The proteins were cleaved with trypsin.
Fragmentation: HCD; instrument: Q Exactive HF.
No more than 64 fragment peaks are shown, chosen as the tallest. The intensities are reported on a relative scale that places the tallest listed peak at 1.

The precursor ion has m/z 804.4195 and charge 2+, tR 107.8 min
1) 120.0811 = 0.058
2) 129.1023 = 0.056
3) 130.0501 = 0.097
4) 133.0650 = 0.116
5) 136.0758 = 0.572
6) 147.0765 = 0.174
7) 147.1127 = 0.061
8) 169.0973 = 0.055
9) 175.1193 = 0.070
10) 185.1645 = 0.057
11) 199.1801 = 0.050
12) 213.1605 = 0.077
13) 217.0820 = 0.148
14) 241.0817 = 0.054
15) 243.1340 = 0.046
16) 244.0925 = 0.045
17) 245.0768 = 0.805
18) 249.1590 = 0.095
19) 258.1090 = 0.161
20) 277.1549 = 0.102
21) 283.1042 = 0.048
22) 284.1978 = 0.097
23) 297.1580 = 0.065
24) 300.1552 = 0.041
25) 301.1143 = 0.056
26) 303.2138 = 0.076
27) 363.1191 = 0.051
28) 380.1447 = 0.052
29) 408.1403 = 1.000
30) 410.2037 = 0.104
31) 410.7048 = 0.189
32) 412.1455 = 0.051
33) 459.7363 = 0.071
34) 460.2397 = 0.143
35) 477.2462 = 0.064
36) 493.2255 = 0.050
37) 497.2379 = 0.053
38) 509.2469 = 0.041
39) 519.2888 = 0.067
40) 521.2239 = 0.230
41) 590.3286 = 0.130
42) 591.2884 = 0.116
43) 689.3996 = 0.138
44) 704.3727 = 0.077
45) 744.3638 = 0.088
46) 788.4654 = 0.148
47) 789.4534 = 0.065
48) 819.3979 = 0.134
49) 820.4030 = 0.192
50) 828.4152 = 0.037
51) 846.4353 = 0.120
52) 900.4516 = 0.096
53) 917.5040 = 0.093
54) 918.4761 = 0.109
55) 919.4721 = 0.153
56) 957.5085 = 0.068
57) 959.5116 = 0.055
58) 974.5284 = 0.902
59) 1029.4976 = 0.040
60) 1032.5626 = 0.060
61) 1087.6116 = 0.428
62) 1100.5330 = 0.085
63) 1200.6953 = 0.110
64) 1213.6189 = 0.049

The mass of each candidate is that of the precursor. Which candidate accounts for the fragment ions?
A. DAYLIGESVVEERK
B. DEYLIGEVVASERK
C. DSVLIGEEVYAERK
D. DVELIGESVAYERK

Candidate B, DEYLIGEVVASERK.

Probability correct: 99%
Peak assignments:
- 129.1023: y1-H2O
- 136.0758: Y immonium
- 147.1127: y1
- 217.0820: a2
- 245.0768: b2
- 249.1590: internal YL-CO
- 277.1549: internal YL
- 284.1978: internal LIG
- 300.1552: internal IGE
- 303.2138: y2
- 380.1447: a3
- 408.1403: b3
- 519.2888: y4
- 521.2239: b4
- 590.3286: y5
- 689.3996: y6
- 788.4654: y7
- 917.5040: y8
- 957.5085: y9-NH3
- 974.5284: y9
- 1087.6116: y10
- 1200.6953: y11